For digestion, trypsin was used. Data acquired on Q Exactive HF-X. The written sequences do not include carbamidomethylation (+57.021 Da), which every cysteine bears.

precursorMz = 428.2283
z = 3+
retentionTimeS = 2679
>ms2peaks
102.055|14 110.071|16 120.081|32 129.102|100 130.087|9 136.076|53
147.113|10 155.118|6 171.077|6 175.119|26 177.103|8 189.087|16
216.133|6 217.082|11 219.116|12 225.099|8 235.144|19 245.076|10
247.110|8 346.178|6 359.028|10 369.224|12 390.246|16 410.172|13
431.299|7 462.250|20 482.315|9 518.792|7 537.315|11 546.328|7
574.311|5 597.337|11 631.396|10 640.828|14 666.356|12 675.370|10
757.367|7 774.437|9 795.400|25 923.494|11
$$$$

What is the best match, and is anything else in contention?
YVM[Oxidation]VVEDGKVK, 0.99

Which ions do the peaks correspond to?
102.055 → E immonium
129.102 → y1-H2O
130.087 → y1-NH3
136.076 → Y immonium
147.113 → y1
235.144 → a2
346.178 → b3-CH4SO
410.172 → b3
431.299 → y4
546.328 → y5
675.370 → y6
774.437 → y7